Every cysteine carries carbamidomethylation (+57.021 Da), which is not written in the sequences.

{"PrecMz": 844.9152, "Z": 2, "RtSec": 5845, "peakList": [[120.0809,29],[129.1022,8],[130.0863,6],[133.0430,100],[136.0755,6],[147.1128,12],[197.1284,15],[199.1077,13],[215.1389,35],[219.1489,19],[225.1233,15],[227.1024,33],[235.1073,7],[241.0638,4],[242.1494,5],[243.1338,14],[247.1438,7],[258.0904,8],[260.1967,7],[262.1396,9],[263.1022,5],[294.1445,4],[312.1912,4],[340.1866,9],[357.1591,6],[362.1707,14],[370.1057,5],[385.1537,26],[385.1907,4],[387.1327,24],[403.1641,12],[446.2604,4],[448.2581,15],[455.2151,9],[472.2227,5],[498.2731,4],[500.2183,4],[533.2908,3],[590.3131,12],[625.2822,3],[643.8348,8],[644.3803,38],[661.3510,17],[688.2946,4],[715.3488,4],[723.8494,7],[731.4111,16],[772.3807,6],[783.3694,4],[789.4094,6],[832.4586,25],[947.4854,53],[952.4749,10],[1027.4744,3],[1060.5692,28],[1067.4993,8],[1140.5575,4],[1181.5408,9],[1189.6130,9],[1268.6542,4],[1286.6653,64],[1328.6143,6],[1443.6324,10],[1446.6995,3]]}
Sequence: EICPEIDTSPVGMIK, 99%
Formula: C72H121N17O25S2
Mass error: -0.1 ppm
Share of listed intensity explained: 73%
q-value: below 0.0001
Protein match: Medium-chain acyl-CoA ligase ACSF2, mitochondrial (LOC127356503, A0A8P4KM20)
Protein's organism: Dicentrarchus labrax
Neutral mass: 1687.816 Da
Order taken from the database: E1-I2, P10-V11, G12-M13
Annotation:
m/z 147.1128: y1
m/z 260.1967: y2
m/z 448.2581: y4
m/z 644.3803: y6
m/z 731.4111: y7
m/z 832.4586: y8
m/z 947.4854: y9
m/z 1060.5692: y10
m/z 1189.6130: y11
m/z 1286.6653: y12
m/z 643.8348: y12²⁺
m/z 1446.6995: y13
m/z 723.8494: y13²⁺
m/z 243.1338: b2
m/z 403.1641: b3
m/z 500.2183: b4
m/z 129.1022: y1-H2O
m/z 130.0863: y1-NH3
m/z 1268.6542: y12-H2O
m/z 225.1233: b2-H2O
m/z 385.1537: b3-H2O
m/z 215.1389: a2
m/z 472.2227: a4
m/z 197.1284: PV internal
m/z 199.1077: PE-CO internal
m/z 227.1024: PE internal
m/z 258.0904: CP internal
m/z 340.1866: PEI internal
m/z 385.1907: PVGM internal
m/z 387.1327: CPE internal
m/z 455.2151: PEID internal
m/z 498.2731: PVGMI internal
m/z 133.0430: imm. C(cam)

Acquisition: Sample from Dicentrarchus labrax. Experimental condition: material: liver; time: 85 days of feeding. The peptides come from proteins digested with trypsin. MS/MS acquired on Q Exactive.